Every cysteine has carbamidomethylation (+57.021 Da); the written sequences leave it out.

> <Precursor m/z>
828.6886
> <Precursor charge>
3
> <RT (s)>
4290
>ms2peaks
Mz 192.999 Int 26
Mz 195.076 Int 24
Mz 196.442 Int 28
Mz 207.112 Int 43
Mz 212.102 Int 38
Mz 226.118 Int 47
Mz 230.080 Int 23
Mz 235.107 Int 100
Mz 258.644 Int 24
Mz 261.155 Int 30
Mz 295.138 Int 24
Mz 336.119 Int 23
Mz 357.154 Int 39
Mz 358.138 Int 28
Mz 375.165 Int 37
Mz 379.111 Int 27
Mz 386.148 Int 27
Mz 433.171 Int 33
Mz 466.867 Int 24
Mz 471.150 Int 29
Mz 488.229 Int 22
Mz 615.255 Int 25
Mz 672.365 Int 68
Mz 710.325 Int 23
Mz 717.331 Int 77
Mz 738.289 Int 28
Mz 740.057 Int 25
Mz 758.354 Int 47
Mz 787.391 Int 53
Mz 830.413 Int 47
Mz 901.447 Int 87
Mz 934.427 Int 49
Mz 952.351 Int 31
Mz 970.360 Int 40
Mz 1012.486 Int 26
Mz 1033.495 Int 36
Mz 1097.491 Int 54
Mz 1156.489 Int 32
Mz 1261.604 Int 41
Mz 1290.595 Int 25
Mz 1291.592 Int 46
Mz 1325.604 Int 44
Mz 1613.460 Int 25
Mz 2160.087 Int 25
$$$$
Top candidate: NPYGDYDGSPQCTQALFDNHGK
Estimated confidence: 0.90
Mods: only the fixed ones | Formula: C106H150N30O38S | Calculated mass: 2483.0448 Da | Error: -0.3 ppm | Intensity explained: 35% | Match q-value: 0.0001 | Protein: Glutathione S-transferase LANCL1 (LANCL1, A0A671WZI2) | Stretches of unproven order: N1-P2, G4-S9, P10-Q11, C12-Q14, F17-K22
Peak annotations:
195.076: b2-17
212.102: b2
336.119: int. YGD
357.154: b3-18
358.138: b3-17
375.165: b3
386.148: int. PQC
433.171: int. PYGD
615.255: int. PQCTQ
717.331: y6
758.354: y13^2
830.413: y7
901.447: y8
1012.486: y9-17
1290.595: y11

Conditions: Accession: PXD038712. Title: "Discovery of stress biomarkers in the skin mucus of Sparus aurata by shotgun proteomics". Sample from Sparus aurata. Sample details: material: skin mucus; treatment: hypoxia. Protease: trypsin. MS/MS acquired on Q Exactive.